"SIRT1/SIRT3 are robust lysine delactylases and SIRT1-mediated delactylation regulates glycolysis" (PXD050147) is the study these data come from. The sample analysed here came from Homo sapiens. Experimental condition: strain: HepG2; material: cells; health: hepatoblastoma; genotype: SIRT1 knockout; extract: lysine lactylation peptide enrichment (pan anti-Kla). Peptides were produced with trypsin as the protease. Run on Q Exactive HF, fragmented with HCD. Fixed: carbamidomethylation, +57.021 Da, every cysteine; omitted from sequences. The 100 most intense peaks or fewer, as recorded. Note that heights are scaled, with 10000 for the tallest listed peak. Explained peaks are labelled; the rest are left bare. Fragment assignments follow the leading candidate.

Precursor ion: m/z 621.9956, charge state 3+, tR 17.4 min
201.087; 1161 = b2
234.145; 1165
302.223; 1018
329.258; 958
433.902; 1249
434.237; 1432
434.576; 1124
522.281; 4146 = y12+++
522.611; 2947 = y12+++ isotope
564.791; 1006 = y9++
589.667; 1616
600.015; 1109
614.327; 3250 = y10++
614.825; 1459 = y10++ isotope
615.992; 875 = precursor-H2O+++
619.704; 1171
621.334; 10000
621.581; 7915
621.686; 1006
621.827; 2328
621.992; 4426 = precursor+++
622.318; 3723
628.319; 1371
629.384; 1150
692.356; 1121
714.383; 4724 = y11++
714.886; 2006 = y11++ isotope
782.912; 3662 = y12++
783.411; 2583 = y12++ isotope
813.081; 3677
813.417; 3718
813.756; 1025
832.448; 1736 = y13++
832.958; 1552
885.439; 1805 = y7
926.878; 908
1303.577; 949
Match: AEVHK(+72.02)VSRPENEQLR
Match probability: 40%
Competing matches: something unlisted [60%]
Precursor neutral mass: 1862.965 Da